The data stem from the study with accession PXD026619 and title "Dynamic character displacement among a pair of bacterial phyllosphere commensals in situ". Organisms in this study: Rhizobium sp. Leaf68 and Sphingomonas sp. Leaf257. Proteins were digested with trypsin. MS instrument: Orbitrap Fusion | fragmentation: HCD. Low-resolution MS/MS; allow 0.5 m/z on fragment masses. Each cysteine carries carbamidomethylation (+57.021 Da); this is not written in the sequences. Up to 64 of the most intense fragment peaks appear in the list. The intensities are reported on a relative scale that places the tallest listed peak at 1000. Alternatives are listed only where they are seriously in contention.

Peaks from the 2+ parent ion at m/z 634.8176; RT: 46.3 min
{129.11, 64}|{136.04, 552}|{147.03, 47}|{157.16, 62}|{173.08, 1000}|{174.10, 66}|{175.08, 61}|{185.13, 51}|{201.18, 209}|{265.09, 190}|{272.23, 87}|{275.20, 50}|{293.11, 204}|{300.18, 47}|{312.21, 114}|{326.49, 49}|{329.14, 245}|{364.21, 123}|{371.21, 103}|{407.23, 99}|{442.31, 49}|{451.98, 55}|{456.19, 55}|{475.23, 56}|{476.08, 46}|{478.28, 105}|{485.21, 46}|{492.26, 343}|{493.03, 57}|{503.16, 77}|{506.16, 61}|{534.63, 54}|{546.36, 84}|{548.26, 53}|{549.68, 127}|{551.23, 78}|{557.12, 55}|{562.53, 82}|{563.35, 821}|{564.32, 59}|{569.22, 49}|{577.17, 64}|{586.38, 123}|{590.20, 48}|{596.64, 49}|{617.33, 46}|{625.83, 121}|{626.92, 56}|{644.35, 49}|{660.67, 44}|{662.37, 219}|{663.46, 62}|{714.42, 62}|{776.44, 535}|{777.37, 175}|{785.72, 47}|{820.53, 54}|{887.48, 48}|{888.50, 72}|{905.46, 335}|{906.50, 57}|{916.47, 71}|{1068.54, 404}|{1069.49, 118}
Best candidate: SIYENVAYGPR
How sure: 0.99
Chemical formula: C57H85N15O18
Precursor error: +0.7 ppm
Bonds covered: 8 of 10
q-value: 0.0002
Observed mass: 1267.621 Da
Peaks accounted for: y2+ = 272.23; y3+ = 329.14; y4+ = 492.26; y5+ = 563.35; y6+ = 662.37; y7+ = 776.44; y8+ = 905.46; y9+ = 1068.54; b2+ = 201.18; b3+ = 364.21; y1-H2O+ = 157.16; y3-NH3+ = 312.21; y5-NH3+ = 546.36; y6-H2O+ = 644.35; y8-H2O+ = 887.48; y8-NH3+ = 888.50; b5-NH3+ = 590.20; a2+ = 173.08; parent-H2O++ = 625.83; Y immonium = 136.04; y5+ 13C = 564.32; y6+ 13C = 663.46; y8+ 13C = 906.50; y9+ 13C = 1069.49